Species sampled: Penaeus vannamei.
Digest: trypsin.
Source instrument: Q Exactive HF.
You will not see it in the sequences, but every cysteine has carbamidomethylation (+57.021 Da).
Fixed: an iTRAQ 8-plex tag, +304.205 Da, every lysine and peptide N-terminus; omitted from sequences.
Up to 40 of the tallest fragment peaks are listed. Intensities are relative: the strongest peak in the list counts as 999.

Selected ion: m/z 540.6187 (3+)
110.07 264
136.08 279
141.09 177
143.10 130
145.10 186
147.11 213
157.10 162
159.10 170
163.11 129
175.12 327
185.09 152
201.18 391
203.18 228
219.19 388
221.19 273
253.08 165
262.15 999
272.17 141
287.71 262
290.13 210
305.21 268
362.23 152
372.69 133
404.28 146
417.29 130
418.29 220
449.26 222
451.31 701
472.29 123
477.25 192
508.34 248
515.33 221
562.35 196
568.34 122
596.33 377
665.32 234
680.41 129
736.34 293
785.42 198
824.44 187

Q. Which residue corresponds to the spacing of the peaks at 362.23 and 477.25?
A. Subtraction gives 115.02, which matches the residue mass of aspartate (D) (115.03).

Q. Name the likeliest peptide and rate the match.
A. GDMGAVNAQSLPR
Chance of being right: 99%

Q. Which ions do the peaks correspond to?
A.
- y1, 175.12
- whole tag, 305.21
- b4, 665.32
- a2, 449.26
- y7, 785.42
- b2, 477.25
- b1, 362.23
- y2, 272.17
- y4, 472.29

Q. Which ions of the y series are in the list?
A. y1, y2, y4 and y7.

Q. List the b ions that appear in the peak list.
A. b1, b2 and b4.